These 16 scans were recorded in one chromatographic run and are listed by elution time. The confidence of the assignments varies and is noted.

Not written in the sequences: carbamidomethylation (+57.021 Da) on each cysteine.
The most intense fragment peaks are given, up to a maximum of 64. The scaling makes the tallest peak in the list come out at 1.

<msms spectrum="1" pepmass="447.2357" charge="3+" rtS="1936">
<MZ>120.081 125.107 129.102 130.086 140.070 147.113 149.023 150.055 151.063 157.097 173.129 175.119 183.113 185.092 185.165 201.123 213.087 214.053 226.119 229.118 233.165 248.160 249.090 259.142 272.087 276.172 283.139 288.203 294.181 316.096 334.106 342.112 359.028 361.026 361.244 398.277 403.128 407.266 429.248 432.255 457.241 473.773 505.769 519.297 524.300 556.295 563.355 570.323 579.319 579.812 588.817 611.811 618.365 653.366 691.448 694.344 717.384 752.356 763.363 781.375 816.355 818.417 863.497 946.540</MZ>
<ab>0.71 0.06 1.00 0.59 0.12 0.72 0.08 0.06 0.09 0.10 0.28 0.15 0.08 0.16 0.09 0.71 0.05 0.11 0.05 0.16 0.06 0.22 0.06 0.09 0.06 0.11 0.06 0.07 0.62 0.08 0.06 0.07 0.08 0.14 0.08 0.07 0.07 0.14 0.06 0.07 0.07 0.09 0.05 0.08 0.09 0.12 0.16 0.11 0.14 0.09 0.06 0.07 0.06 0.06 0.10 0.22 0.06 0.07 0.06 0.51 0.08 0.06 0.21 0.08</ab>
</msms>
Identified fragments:
y1+: 147.11
y2+: 294.18
y3+: 407.27
y5+: 563.36
y6+: 691.45
y8+: 863.50
y8++: 432.26
y9++: 505.77
y10++: 556.30
b2+: 229.12
y1-H2O+: 129.10
y1-NH3+: 130.09
y2-H2O+: 276.17
y9-CH4SO+: 946.54
y9-CH4SO++: 473.77
y11-H2O++: 611.81
b8-H2O+: 816.36
a2+: 201.12
int. GV: 157.10
int. TM[Oxidation]: 249.09
int. KGVI: 398.28
Imm-F: 120.08
Peptide matches:
#1 VETM[Oxidation]GDKGVIFK, 0.99
Calculated monoisotopic mass: 1338.6853 Da | Measured neutral mass: 1338.685 Da

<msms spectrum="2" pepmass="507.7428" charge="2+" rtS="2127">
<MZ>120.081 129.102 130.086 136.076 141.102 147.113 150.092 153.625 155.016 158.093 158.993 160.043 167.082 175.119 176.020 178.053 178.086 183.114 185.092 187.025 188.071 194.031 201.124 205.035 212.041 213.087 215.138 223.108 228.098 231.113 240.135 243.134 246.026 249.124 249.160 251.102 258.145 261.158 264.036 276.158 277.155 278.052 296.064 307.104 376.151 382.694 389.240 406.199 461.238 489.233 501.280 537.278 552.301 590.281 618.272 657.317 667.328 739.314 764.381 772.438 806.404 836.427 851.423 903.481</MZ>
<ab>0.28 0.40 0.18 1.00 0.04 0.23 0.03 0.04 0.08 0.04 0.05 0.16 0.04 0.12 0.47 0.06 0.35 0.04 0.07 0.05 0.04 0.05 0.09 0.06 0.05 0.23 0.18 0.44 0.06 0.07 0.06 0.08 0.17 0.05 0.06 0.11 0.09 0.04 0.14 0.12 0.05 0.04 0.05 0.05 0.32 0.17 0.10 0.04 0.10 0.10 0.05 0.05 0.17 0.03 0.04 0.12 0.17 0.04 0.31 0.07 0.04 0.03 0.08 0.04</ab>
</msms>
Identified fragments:
y1+: 147.11
y2+: 276.16
y3+: 389.24
y4+: 552.30
y5+: 667.33
y6+: 764.38
y6++: 382.69
y7+: 851.42
b2+: 251.10
y1-H2O+: 129.10
y1-NH3+: 130.09
y2-H2O+: 258.15
a2+: 223.11
int. PDY: 376.15
int. YIE: 406.20
int. PDYI: 489.23
int. PDYIE: 618.27
Imm-Y: 136.08
Peptide matches:
#1 YSPDYIEK, 0.99
Calculated monoisotopic mass: 1013.4706 Da | Measured neutral mass: 1013.471 Da

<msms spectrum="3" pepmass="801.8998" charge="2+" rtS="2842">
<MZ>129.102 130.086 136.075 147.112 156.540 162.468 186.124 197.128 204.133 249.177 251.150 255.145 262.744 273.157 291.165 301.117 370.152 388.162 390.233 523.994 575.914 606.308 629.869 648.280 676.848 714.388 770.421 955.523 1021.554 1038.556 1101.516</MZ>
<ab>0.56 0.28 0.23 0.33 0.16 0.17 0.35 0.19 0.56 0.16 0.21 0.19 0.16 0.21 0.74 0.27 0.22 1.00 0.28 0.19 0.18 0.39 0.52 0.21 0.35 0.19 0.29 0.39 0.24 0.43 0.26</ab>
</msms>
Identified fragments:
y1+: 147.11
y2+: 204.13
y3+: 291.17
y4+: 390.23
y6+: 606.31
y9+: 955.52
y12++: 676.85
b3+: 388.16
b5+: 648.28
y1-H2O+: 129.10
y1-NH3+: 130.09
y2-H2O+: 186.12
y3-H2O+: 273.16
y10-CH4SO+: 1038.56
b3-H2O+: 370.15
int. HI: 251.15
Imm-Y: 136.08
Peptide matches:
#1 YSHIM[Oxidation]HLVSEVSGK, 0.99
Calculated monoisotopic mass: 1601.7872 Da | Measured neutral mass: 1601.785 Da

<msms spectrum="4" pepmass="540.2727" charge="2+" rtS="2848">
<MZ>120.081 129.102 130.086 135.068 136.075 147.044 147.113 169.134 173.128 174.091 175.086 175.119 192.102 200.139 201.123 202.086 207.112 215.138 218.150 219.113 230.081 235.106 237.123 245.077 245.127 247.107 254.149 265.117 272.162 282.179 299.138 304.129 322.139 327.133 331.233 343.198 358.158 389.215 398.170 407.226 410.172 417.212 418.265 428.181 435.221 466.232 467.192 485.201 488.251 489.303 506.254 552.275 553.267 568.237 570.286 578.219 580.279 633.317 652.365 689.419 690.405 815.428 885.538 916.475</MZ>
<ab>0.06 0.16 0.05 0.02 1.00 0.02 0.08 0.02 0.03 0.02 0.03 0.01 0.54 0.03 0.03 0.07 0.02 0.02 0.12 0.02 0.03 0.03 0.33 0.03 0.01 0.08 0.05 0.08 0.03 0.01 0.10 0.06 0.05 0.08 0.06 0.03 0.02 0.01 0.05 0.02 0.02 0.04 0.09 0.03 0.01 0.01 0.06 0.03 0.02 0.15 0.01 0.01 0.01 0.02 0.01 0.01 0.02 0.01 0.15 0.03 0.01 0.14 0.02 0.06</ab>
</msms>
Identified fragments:
y1+: 147.11
y2+: 218.15
y3+: 331.23
y4+: 418.27
y5+: 489.30
y6+: 652.37
y7+: 815.43
y8+: 916.48
b2+: 265.12
b3+: 428.18
y1-H2O+: 129.10
y1-NH3+: 130.09
y2-H2O+: 200.14
y2-NH3+: 201.12
b2-H2O+: 247.11
b3-H2O+: 410.17
a2+: 237.12
int. YA-CO: 207.11
int. YA: 235.11
int. ASI-H2O: 254.15
int. ASI: 272.16
int. YY-CO: 299.14
int. YAS-H2O: 304.13
int. YAS: 322.14
int. YY: 327.13
int. ASIA: 343.20
int. YYA: 398.17
int. YASI: 435.22
int. YYAS: 485.20
Imm-Y: 136.08
Peptide matches:
#1 YTYYASIAK, 0.99
Calculated monoisotopic mass: 1078.5335 Da | Measured neutral mass: 1078.531 Da

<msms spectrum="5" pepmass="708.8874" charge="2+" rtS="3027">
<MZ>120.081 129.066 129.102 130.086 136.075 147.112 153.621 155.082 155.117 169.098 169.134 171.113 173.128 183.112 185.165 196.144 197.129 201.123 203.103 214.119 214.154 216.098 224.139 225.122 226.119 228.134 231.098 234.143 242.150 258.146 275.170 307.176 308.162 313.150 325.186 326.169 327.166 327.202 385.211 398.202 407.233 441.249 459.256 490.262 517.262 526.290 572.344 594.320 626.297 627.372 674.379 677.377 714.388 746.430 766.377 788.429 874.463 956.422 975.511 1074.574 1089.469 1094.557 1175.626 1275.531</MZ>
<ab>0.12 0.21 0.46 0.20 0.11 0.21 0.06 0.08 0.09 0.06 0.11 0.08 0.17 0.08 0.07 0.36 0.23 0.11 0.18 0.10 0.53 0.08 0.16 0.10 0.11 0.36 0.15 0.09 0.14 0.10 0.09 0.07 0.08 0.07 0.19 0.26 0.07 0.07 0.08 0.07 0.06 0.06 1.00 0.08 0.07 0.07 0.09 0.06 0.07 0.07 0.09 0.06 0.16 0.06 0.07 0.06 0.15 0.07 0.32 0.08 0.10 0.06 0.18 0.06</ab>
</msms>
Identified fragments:
y1+: 147.11
y2+: 234.14
y5+: 459.26
y6+: 572.34
y9+: 874.46
y10+: 975.51
y11+: 1074.57
y12+: 1175.63
b2+: 242.15
y1-H2O+: 129.10
y1-NH3+: 130.09
y5-H2O+: 441.25
y8-H2O++: 385.21
b2-H2O+: 224.14
b2-NH3+: 225.12
b3-H2O+: 325.19
b3-NH3+: 326.17
b5-NH3+: 526.29
a2+: 214.15
int. GA: 129.07
int. PG: 155.08
int. TV-CO: 173.13
int. TV-H2O: 183.11
int. TV: 201.12
int. TN: 216.10
int. PGA: 226.12
int. NL: 228.13
int. PGAS: 313.15
Peptide matches:
#1 QITVTSTNLPGASK, 0.99
Calculated monoisotopic mass: 1415.7620 Da | Measured neutral mass: 1415.760 Da

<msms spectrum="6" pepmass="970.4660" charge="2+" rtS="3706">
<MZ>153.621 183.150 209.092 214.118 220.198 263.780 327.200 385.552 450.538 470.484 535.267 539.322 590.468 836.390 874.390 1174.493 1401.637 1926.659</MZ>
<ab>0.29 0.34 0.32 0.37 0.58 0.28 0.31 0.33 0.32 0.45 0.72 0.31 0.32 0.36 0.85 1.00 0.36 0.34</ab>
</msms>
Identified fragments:
y5+: 535.27
y8+: 874.39
y11+: 1174.49
y13+: 1401.64
b6+: 539.32
Peptide matches:
#1 ALSGPININADHSDTMGAR, 0.60
Measured neutral mass: 1938.917 Da

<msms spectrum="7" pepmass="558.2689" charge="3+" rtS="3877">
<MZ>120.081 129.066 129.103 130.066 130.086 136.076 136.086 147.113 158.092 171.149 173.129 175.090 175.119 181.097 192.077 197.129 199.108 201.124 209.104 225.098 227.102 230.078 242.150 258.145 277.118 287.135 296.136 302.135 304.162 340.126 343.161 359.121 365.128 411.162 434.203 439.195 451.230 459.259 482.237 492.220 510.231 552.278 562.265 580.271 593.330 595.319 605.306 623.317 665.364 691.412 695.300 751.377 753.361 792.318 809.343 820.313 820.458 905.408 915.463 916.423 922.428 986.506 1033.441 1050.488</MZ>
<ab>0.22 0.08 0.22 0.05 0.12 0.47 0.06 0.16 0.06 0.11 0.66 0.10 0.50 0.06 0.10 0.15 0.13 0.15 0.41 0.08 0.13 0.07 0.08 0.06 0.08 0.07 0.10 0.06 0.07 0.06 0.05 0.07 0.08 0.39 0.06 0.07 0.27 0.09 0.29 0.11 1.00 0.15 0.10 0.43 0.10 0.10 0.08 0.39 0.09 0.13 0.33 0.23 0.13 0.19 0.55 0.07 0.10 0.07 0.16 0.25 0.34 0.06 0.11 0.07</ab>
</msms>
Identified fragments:
y1+: 175.12
y2+: 304.16
y3+: 451.23
y4+: 580.27
y5+: 695.30
y6+: 809.34
y7+: 922.43
y8+: 1050.49
b2+: 209.10
b3+: 296.14
b4+: 411.16
b5+: 510.23
b6+: 623.32
b7+: 751.38
y1-NH3+: 158.09
y2-NH3+: 287.14
y3-NH3+: 434.20
y4-H2O+: 562.27
y6-NH3+: 792.32
y7-NH3+: 905.41
b5-H2O+: 492.22
b6-H2O+: 605.31
a5+: 482.24
a6+: 595.32
int. HS: 225.10
int. ND: 230.08
int. IQ: 242.15
int. EF: 277.12
int. SDV: 302.14
int. HSD: 340.13
int. IND: 343.16
int. NDE: 359.12
int. HSDV: 439.20
Imm-F: 120.08
Peptide matches:
#1 AHSDVIQINDEFER, 0.99
Calculated monoisotopic mass: 1671.7853 Da | Measured neutral mass: 1671.785 Da

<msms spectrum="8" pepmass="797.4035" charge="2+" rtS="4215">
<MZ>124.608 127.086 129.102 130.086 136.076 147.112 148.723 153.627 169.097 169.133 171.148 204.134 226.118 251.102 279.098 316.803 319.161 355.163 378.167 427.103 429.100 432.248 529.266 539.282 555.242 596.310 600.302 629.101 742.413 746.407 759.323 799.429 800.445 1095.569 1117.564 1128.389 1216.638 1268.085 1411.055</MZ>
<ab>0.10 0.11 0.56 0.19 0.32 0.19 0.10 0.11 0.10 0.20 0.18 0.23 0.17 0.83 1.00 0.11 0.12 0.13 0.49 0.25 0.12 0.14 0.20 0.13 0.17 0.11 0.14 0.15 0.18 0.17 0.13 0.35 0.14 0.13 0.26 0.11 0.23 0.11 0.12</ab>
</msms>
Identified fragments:
y1+: 147.11
y6+: 746.41
y9+: 1117.56
y10+: 1216.64
b2+: 279.10
b3+: 378.17
y1-H2O+: 129.10
y1-NH3+: 130.09
y5-H2O+: 600.30
a2+: 251.10
Imm-Y: 136.08
Peptide matches:
#1 DYVVEELKEDNIK, 0.90
Calculated monoisotopic mass: 1592.7934 Da | Measured neutral mass: 1592.792 Da

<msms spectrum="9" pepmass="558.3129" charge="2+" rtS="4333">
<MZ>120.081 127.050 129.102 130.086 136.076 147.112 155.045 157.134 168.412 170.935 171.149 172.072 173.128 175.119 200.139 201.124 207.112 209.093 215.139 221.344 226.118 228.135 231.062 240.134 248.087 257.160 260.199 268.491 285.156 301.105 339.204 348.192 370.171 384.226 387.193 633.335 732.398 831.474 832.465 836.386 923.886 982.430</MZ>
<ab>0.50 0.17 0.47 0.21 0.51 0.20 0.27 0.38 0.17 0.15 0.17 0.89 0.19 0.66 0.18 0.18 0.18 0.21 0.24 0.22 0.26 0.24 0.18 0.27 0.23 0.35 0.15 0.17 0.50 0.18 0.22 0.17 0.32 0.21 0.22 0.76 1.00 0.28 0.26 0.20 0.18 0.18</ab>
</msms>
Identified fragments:
y1+: 175.12
y5+: 633.34
y6+: 732.40
y7+: 831.47
b2+: 172.07
b3+: 285.16
b4+: 384.23
y3-NH3+: 370.17
b2-NH3+: 155.05
a3+: 257.16
int. NI-CO: 200.14
int. NI: 228.14
Imm-F: 120.08
Peptide matches:
#1 GNIVVVFPDR, 0.99
Calculated monoisotopic mass: 1114.6135 Da | Measured neutral mass: 1114.611 Da

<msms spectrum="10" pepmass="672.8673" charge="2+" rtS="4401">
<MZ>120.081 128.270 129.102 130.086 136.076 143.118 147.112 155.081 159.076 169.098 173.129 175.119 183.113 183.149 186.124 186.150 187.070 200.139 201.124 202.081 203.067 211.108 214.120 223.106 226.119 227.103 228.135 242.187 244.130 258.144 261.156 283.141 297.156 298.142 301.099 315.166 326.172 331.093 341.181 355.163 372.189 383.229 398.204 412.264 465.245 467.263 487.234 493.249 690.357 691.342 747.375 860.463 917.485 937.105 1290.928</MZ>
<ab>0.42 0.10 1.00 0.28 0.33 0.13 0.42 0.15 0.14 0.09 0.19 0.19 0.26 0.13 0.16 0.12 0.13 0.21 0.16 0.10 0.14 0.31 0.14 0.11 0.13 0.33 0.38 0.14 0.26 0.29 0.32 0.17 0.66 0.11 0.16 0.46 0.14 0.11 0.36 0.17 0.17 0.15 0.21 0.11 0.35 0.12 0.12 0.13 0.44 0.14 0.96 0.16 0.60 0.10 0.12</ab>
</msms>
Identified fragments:
y1+: 147.11
y3+: 261.16
y5+: 465.25
y7+: 690.36
y8+: 747.38
y9+: 860.46
y10+: 917.49
b2+: 228.14
b3+: 315.17
y1-H2O+: 129.10
y1-NH3+: 130.09
y2-H2O+: 186.12
y3-NH3+: 244.13
b2-NH3+: 211.11
b3-H2O+: 297.16
b3-NH3+: 298.14
b5-H2O+: 467.26
a2+: 200.14
int. GP: 155.08
int. SL-CO: 173.13
int. SL-H2O: 183.11
int. SL: 201.12
int. NS: 202.08
int. PQ: 226.12
int. SLG: 258.14
int. GPQ: 283.14
int. NSLG: 372.19
Imm-F: 120.08
Peptide matches:
#1 INSLGIGPQGFGGK, 0.99
Calculated monoisotopic mass: 1343.7197 Da | Measured neutral mass: 1343.720 Da

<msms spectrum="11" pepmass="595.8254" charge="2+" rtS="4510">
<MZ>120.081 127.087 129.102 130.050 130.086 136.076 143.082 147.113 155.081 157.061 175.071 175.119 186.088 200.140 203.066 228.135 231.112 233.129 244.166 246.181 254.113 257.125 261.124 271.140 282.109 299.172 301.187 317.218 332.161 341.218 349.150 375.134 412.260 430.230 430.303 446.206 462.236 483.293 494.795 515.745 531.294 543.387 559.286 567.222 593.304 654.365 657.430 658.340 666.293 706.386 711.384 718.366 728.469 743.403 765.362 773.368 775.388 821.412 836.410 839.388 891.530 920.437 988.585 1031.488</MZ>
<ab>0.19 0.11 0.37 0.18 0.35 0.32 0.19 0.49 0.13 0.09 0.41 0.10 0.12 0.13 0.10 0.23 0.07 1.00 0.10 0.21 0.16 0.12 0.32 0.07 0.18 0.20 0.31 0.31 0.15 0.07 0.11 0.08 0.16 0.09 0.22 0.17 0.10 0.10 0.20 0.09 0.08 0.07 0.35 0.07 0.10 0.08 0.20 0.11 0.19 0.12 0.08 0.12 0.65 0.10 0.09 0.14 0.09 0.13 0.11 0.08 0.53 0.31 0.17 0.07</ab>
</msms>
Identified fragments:
y1+: 147.11
y2+: 246.18
y3+: 317.22
y4+: 430.30
y5+: 543.39
y6+: 657.43
y7+: 728.47
y8+: 891.53
y9+: 988.59
y9++: 494.80
b2+: 203.07
y1-H2O+: 129.10
y1-NH3+: 130.09
b3-H2O+: 282.11
a2+: 175.07
int. ANI: 299.17
int. PYA: 332.16
int. NII: 341.22
int. YAN: 349.15
int. PYAN: 446.21
int. YANI: 462.24
int. PYANI: 559.29
Imm-Y: 136.08
Peptide matches:
#1 DSPYANIIAVK, 0.99
Calculated monoisotopic mass: 1189.6343 Da | Measured neutral mass: 1189.636 Da

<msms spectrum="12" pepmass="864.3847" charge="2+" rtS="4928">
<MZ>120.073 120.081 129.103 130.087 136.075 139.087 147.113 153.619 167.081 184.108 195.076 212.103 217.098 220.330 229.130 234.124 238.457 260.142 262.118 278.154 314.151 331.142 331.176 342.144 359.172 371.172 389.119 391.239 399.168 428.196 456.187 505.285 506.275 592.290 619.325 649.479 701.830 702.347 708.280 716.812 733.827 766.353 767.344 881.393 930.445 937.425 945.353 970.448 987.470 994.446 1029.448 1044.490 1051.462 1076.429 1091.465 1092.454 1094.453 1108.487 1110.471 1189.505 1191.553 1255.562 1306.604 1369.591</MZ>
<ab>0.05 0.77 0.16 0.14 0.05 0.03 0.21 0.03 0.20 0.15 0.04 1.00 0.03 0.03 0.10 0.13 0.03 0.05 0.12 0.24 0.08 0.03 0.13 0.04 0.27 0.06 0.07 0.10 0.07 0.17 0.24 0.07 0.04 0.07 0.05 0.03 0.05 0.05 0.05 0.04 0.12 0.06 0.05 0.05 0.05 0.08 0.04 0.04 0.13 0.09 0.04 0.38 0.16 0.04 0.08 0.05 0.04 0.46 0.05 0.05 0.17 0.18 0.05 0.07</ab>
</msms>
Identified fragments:
y1+: 147.11
y2+: 278.15
y3+: 391.24
y4+: 505.29
y5+: 619.33
y6+: 766.35
y8+: 937.43
y9+: 994.45
y10+: 1051.46
y11+: 1108.49
y12+: 1255.56
y13+: 1369.59
y14++: 733.83
b3+: 262.12
b4+: 359.17
y1-H2O+: 129.10
y1-NH3+: 130.09
y2-H2O+: 260.14
y9-CH4SO+: 930.45
y10-CH4SO+: 987.47
y11-CH4SO+: 1044.49
y11-NH3+: 1091.47
y12-CH4SO+: 1191.55
y14-CH4SO++: 701.83
b5-NH3+: 456.19
a3+: 234.12
a4+: 331.18
int. PN-CO: 184.11
int. PN: 212.10
Imm-F: 120.08
Peptide matches:
#1 GGFPNFGGGGNM[Oxidation]NNLMK, 0.99
Calculated monoisotopic mass: 1726.7556 Da | Measured neutral mass: 1726.755 Da

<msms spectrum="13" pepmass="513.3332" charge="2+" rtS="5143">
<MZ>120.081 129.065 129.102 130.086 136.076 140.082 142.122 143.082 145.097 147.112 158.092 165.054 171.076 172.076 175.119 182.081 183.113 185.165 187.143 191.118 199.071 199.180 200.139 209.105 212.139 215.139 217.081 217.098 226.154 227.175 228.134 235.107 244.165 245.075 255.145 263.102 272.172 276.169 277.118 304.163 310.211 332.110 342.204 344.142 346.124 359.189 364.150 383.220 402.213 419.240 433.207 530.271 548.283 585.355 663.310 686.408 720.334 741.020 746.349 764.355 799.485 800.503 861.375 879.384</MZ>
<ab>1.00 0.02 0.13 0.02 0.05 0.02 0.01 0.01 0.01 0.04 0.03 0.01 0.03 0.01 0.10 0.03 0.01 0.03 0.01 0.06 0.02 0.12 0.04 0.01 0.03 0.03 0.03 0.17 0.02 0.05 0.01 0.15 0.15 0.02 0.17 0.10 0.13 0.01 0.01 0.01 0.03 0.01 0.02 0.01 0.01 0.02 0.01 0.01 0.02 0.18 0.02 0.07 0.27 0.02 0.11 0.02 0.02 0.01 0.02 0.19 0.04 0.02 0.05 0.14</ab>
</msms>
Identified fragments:
y1+: 147.11
y2+: 244.17
y3+: 359.19
y5+: 585.36
y6+: 686.41
y7+: 799.49
b2+: 227.18
y1-H2O+: 129.10
y1-NH3+: 130.09
y2-H2O+: 226.15
a2+: 199.18
Peptide matches:
#1 IILTLIDPK, 0.90
Calculated monoisotopic mass: 1024.6532 Da | Measured neutral mass: 1024.652 Da

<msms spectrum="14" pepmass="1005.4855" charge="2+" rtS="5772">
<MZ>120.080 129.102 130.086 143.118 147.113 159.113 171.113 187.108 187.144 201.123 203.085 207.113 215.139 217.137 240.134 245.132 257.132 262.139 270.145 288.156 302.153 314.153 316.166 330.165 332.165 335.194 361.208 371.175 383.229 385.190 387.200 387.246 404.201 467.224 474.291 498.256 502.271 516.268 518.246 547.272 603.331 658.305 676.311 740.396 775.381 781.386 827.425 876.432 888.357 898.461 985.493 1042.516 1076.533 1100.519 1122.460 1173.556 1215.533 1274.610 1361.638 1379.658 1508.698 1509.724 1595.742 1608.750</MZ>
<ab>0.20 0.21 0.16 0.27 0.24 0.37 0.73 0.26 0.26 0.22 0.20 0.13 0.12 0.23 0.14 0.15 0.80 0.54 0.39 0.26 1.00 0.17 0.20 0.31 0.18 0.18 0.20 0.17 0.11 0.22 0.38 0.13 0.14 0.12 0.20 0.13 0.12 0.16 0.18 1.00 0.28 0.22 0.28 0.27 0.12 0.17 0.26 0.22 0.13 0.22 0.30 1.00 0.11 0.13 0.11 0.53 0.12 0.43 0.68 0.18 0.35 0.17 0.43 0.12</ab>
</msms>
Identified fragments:
y1+: 147.11
y2+: 262.14
y3+: 361.21
y4+: 474.29
y5+: 603.33
y6+: 740.40
y7+: 827.43
y8+: 898.46
y9+: 985.49
y10+: 1042.52
y11+: 1173.56
y12+: 1274.61
y13+: 1361.64
y14+: 1508.70
y15+: 1595.74
b2+: 171.11
b3+: 302.15
b5+: 502.27
y1-H2O+: 129.10
y1-NH3+: 130.09
a2+: 143.12
int. LS: 201.12
int. AM: 203.09
int. ML-CO: 217.14
int. ML: 245.13
int. MLS-H2O: 314.15
int. AML: 316.17
int. MLS: 332.17
int. SHEL: 467.22
Imm-F: 120.08
Peptide matches:
#1 VAMLSFSTMGSASHELVDK, 0.99
Calculated monoisotopic mass: 2008.9598 Da | Measured neutral mass: 2008.956 Da

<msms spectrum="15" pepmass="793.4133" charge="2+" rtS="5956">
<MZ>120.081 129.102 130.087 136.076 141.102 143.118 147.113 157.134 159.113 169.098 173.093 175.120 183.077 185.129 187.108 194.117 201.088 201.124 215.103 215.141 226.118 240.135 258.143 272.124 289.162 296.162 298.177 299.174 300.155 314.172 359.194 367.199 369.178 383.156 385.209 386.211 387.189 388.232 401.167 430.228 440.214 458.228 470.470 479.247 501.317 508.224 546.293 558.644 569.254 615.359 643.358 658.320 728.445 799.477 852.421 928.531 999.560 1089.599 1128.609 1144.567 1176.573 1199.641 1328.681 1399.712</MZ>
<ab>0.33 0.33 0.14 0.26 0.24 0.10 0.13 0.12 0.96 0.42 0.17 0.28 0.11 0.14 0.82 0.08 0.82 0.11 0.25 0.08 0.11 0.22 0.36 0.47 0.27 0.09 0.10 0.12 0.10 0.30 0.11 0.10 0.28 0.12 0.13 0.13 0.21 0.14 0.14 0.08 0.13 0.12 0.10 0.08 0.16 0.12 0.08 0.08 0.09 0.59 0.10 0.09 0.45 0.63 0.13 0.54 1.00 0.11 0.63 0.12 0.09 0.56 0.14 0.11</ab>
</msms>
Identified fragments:
y1+: 175.12
y2+: 289.16
y3+: 388.23
y4+: 501.32
y5+: 615.36
y6+: 728.45
y7+: 799.48
y8+: 928.53
y9+: 999.56
y10+: 1128.61
y11+: 1199.64
y12+: 1328.68
y13+: 1399.71
b2+: 187.11
b3+: 258.14
b4+: 387.19
b5+: 458.23
b2-H2O+: 169.10
b3-H2O+: 240.14
b4-H2O+: 369.18
b5-H2O+: 440.21
b6-H2O+: 569.25
a2+: 159.11
a4+: 359.19
a5+: 430.23
int. AI-CO: 157.13
int. AE-CO: 173.09
int. AE-H2O: 183.08
int. AI: 185.13
int. AE: 201.09
int. AEA: 272.12
int. EAI-H2O: 296.16
int. AIN: 299.17
int. VAE: 300.16
int. EAI: 314.17
int. AEAI: 385.21
int. AEAE: 401.17
Peptide matches:
#1 SVAEAEAEAINLVNR, 0.99
Calculated monoisotopic mass: 1584.8107 Da | Measured neutral mass: 1584.812 Da

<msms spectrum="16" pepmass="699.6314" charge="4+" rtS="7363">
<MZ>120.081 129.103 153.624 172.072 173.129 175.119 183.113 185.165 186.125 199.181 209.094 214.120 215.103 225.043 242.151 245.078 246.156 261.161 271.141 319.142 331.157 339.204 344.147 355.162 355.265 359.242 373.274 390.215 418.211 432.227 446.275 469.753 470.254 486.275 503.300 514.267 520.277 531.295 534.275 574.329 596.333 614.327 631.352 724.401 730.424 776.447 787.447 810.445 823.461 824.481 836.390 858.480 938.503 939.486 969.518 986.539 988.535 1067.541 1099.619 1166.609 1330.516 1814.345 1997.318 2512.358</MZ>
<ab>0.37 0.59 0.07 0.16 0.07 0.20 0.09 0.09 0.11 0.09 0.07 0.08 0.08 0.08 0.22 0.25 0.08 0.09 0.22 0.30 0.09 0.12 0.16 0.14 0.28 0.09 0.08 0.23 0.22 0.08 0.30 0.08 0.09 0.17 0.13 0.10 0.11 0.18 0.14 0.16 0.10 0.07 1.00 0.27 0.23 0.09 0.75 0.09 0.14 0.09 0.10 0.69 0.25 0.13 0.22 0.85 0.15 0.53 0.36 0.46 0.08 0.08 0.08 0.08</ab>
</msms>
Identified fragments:
y1+: 175.12
y2+: 246.16
y3+: 359.24
y4+: 446.28
y5+: 574.33
y6+: 631.35
y7+: 730.42
y8+: 787.45
y9+: 858.48
y10+: 986.54
y11+: 1099.62
b3+: 242.15
b6+: 596.33
b7+: 724.40
b8+: 823.46
b9+: 938.50
b9++: 469.75
b10+: 1067.54
b10++: 534.28
b11+: 1166.61
b18++: 969.52
y6-NH3+: 614.33
int. GN: 172.07
int. NV-CO: 186.13
int. NV: 214.12
int. VD: 215.10
int. DE: 245.08
int. IF: 261.16
int. GNV: 271.14
int. FGN: 319.14
int. VDE: 344.15
int. PEQ: 355.16
int. FGNV: 418.21
int. IFGN: 432.23
Imm-F: 120.08
b9++ 13C: 470.25
Peptide matches:
#1 AGIKPEQVDEVIFGNVIQAGVGQSLAR, 0.99
Calculated monoisotopic mass: 2794.4977 Da | Measured neutral mass: 2794.496 Da

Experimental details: Conditions of this sample: organism: Clostridium kluyveri-dominated enrichment culture; material: cell pellet; medium: mineral medium. Enzyme: trypsin. Mass spectrometer Q Exactive, fragmentation HCD.